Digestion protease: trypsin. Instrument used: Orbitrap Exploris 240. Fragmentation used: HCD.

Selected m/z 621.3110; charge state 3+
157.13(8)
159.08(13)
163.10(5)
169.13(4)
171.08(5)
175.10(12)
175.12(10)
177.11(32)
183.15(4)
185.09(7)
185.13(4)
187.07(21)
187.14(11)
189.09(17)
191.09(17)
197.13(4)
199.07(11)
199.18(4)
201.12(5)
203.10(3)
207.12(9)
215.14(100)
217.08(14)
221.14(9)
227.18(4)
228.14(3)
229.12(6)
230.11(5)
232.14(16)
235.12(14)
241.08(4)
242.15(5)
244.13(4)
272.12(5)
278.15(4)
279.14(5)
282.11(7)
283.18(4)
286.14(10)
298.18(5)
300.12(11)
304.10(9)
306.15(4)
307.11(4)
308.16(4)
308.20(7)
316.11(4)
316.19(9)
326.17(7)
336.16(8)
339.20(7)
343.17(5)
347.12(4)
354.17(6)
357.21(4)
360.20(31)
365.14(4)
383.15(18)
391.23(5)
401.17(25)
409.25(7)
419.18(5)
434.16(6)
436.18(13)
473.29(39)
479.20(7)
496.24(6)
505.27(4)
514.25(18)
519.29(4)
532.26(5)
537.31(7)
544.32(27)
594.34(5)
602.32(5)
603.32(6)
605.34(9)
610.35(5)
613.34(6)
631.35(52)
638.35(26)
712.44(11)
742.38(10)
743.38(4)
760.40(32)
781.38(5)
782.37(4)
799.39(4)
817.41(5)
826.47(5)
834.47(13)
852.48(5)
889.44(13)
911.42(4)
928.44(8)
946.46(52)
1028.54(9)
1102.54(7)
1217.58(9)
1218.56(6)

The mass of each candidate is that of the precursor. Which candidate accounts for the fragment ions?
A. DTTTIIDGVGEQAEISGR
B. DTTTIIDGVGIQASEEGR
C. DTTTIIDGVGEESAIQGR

DTTTIIDGVGEESAIQGR, listed as C.

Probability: 99%
Peak annotations:
- 157.13: int. AI-CO
- 159.08: int. SA
- 175.12: y1
- 185.09: int. TT-H2O
- 185.13: int. AI
- 187.07: int. GE
- 187.14: int. TI-CO
- 189.09: a2
- 197.13: int. TI-H2O
- 199.07: b2-H2O
- 199.18: int. II-CO
- 201.12: int. ID-CO
- 203.10: int. TT
- 215.14: int. TI
- 217.08: b2
- 227.18: int. II
- 229.12: int. ID
- 232.14: y2
- 242.15: int. IQ
- 272.12: int. DGV
- 286.14: int. IDG
- 298.18: int. TTI-H2O
- 300.12: b3-H2O
- 316.11: int. GEE
- 316.19: int. TTI
- 343.17: y3-NH3
- 360.20: y3
- 401.17: b4-H2O
- 419.18: b4
- 473.29: y4
- 514.25: b5-H2O
- 532.26: b5
- 544.32: y5
- 631.35: y6
- 742.38: y7-H2O
- 743.38: y7-NH3
- 760.40: y7
- 799.39: b8-H2O
- 889.44: y8
- 928.44: y9-H2O
- 946.46: y9
- 1217.58: y12